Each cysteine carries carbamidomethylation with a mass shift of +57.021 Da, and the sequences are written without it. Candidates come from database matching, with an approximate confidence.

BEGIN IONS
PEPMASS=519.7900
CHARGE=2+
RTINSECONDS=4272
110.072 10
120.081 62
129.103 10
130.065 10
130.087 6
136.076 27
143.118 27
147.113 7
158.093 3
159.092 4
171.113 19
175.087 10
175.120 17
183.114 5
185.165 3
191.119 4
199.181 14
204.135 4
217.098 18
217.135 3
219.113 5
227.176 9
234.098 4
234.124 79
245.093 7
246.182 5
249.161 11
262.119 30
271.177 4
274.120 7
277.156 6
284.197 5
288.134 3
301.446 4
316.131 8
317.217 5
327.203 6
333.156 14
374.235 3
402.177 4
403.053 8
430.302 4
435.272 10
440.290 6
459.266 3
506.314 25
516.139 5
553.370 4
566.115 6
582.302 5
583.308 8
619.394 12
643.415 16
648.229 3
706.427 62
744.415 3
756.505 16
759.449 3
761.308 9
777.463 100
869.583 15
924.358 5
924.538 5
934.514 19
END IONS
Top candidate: NFASLAFLR (high, 99%)
PTMs: none; Elemental formula: C49H75N13O12; Cleavages seen: 7 of 8; Measured neutral mass: 1037.565 Da
Interpreted peaks:
777.463: y7
234.124: a2
120.081: immonium F
706.427: y6
262.119: b2
506.314: y4
175.120: y1
333.156: b3
619.394: y5
435.272: y3
316.131: b3-NH3
245.093: b2-NH3
924.538: y8
219.113: FA internal
402.177: b4-H2O
191.119: FA-CO internal
271.177: y2-NH3
158.093: y1-NH3
759.449: y7-H2O

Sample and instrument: Species sampled: Danio rerio. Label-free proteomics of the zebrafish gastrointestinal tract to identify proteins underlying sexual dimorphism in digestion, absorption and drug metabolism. The sample: material: gastrointestinal tract. Digestion enzyme: trypsin. The measurements used Q Exactive HF as the mass spectrometer and HCD for fragmentation.